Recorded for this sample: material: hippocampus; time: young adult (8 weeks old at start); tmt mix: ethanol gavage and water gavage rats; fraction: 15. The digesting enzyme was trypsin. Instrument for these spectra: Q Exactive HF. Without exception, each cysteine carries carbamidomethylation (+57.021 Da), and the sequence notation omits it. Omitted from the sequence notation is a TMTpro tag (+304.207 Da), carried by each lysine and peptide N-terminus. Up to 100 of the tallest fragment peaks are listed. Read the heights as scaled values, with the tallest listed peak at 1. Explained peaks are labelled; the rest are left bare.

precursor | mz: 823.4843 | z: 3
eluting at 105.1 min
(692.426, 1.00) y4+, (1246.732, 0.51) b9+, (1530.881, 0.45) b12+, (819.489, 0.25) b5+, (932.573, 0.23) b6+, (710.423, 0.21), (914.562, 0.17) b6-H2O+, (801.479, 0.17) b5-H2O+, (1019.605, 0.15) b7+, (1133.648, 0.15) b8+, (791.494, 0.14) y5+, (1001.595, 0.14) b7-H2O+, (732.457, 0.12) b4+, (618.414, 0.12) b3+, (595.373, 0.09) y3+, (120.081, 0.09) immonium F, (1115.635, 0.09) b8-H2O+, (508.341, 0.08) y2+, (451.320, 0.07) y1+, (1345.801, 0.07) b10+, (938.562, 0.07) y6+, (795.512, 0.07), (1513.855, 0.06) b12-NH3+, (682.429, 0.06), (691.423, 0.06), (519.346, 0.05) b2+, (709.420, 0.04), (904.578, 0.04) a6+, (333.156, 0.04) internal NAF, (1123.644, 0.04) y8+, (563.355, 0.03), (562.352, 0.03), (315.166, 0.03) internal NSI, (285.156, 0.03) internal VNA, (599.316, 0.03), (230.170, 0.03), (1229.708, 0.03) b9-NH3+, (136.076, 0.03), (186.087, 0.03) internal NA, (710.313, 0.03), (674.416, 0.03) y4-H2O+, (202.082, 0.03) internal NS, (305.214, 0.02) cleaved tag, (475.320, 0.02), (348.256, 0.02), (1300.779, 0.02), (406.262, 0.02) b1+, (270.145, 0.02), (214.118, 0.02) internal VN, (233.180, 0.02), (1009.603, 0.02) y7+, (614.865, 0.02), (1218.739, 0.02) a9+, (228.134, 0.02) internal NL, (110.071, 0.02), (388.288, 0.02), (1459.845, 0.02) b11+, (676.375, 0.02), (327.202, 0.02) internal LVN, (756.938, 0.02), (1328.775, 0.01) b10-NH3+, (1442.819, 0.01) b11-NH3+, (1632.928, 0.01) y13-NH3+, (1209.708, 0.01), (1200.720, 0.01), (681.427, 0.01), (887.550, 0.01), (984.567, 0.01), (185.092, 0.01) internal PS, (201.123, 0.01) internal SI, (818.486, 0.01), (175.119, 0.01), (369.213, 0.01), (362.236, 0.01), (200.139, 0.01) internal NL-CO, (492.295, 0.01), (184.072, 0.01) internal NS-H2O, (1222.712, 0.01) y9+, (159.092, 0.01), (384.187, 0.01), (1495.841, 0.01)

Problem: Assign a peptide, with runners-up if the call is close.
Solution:
#1 TLVNSISNLVNAFVPSGK | 0.99

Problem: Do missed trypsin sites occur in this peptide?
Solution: No missed cleavages.

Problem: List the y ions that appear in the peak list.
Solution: y1, y2, y3, y4, y5, y6, y7, y8 and y9.